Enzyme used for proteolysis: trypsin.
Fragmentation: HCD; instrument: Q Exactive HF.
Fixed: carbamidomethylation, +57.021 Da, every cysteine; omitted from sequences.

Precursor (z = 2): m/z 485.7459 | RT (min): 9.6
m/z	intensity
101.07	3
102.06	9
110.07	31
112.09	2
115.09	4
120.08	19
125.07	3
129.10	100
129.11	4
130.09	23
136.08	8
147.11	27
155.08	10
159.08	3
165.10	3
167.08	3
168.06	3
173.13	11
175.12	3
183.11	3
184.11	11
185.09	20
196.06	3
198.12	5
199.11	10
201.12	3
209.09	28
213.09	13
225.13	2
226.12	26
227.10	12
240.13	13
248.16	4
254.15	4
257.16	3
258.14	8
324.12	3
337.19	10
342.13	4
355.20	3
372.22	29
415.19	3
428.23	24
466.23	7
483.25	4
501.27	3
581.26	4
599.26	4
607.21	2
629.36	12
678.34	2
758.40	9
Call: DPEKEPQK
Confidence: near certain, 99%
Also possible: none close
PTMs: none | Precursor error: +0.5 ppm | Matched intensity: 57% | Residues whose order the peaks leave open: P6-Q7
Fragment annotation: y1+ = 147.11; y3+ = 372.22; y4+ = 501.27; y5+ = 629.36; y6+ = 758.40; y7++ = 428.23; b2+ = 213.09; b3+ = 342.13; b5+ = 599.26; y1-H2O+ = 129.10; y1-NH3+ = 130.09; y2-H2O+ = 257.16; y2-NH3+ = 258.14; y3-NH3+ = 355.20; y4-H2O+ = 483.25; b3-H2O+ = 324.12; b4-NH3++ = 227.10; b5-H2O+ = 581.26; a2+ = 185.09; immonium Q = 101.07; immonium E = 102.06